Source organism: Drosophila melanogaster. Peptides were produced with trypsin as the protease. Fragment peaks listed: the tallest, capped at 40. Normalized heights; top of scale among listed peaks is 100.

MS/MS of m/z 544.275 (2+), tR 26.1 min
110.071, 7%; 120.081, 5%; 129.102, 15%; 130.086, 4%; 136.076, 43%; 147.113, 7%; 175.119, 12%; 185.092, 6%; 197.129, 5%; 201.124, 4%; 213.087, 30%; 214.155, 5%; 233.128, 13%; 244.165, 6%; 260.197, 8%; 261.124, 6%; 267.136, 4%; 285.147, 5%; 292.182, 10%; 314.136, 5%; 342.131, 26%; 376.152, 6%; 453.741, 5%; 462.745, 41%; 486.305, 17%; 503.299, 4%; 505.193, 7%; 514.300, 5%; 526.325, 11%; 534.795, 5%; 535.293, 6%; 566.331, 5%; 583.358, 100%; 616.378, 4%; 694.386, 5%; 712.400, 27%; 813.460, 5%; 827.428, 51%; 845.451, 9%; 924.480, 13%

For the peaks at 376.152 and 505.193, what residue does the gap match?
Difference 129.041, in line with glutamate (E) (residue mass 129.043).

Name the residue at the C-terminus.
It is arginine (R).

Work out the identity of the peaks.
[(175.119, "y1 +R"), (486.305, "y4 +PTL"), (583.358, "y5 +P"), (292.182, "y5++"), (712.400, "y6 +E"), (827.428, "y7 +D"), (924.480, "y8 +P"), (462.745, "y8++"), (261.124, "b2 +YP"), (376.152, "b3 +D"), (505.193, "b4 +E"), (566.331, "y5-NH3"), (694.386, "y6-H2O"), (453.741, "y8-H2O++"), (233.128, "a2"), (185.092, "internal PD-CO"), (213.087, "internal PD"), (342.131, "internal PDE"), (136.076, "Y immonium")]

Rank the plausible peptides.
1. YPDEPPTLR	99%